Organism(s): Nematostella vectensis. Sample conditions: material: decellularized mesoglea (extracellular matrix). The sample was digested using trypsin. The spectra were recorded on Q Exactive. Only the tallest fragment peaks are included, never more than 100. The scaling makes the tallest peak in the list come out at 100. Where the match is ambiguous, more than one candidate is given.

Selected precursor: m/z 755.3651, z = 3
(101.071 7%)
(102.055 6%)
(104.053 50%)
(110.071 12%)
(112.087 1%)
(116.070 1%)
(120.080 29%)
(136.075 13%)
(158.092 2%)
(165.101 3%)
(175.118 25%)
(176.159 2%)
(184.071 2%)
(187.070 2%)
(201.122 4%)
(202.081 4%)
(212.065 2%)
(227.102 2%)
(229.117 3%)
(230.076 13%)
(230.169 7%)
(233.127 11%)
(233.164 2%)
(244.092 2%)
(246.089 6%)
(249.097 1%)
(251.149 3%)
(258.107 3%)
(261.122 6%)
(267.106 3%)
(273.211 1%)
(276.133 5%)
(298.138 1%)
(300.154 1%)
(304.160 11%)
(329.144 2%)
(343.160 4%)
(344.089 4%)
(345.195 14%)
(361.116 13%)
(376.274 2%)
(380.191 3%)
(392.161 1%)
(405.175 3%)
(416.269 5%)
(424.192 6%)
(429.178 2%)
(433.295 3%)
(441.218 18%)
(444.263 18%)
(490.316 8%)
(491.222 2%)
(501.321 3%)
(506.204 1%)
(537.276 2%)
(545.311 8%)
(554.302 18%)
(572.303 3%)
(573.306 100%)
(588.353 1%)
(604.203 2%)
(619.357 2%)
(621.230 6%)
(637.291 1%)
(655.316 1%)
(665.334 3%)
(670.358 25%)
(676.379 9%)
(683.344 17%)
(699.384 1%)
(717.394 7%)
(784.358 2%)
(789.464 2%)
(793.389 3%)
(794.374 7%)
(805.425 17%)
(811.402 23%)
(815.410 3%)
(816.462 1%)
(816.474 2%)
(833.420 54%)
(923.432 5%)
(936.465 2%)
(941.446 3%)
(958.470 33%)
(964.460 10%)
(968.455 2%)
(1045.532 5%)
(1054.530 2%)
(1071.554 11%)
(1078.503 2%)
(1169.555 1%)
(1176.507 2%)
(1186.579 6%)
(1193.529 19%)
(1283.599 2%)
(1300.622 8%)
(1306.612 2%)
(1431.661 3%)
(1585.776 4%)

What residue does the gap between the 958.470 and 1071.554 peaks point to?
The distance between the peaks is 113.084, which fits the residue mass of leucine or isoleucine (L/I), 113.084.

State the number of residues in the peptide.
16 amino acid residues.

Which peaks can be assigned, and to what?
175.118  y1 +R
304.160  y2 +E
441.218  y3 +H
554.302  y4 +L
683.344  y5 +E
811.402  y6 +Q
958.470  y7 +F
1071.554  y8 +L
1186.579  y9 +D
1300.622  y10 +N
1431.661  y11 +M
345.195  b1 +[TMT6plex]-D
444.263  b2 +V
573.306  b3 +E
670.358  b4 +P
833.420  b5 +Y
964.460  b6 +M
1078.503  b7 +N
1193.529  b8 +D
1306.612  b9 +L
158.092  y1-NH3
424.192  y3-NH3
537.276  y4-NH3
665.334  y5-H2O
793.389  y6-H2O
794.374  y6-NH3
941.446  y7-NH3
1054.530  y8-NH3
1169.555  y9-NH3
1283.599  y10-NH3
815.410  b5-H2O
1176.507  b8-NH3
416.269  a2
545.311  a3
805.425  a5
936.465  a6
201.122  VE-CO internal
202.081  ND-CO internal
227.102  EP internal
229.117  VE internal
230.076  ND internal
233.127  PY-CO internal
246.089  MN internal
249.097  HE-H2O internal
251.149  LH internal
258.107  QE internal
261.122  PY internal
267.106  HE internal
276.133  FQ internal
343.160  NDL internal
361.116  MND internal
380.191  ELH internal
392.161  PYM internal
405.175  FQE internal
506.204  PYMN internal
621.230  PYMND internal
101.071  imm. Q
102.055  imm. E
104.053  imm. M
110.071  imm. H
112.087  imm. R-NH3
120.080  imm. F
136.075  imm. Y
230.169  tag ion

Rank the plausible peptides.
* [TMT6plex]-DVEPYMNDLFQELHER, probability 99%

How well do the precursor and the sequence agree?
Theoretical m/z 755.3667; mass error -2.1 ppm.

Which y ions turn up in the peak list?
y1, y2, y3, y4, y5, y6, y7, y8, y9, y10 and y11.

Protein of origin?
Uncharacterized protein (NEMVEDRAFT_v1g204606, A7RZU7), residues 193 to 208.

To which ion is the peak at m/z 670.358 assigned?
m/z 670.358 is labelled b4, which refers to the first 4 residues (DVEP), charge 1+.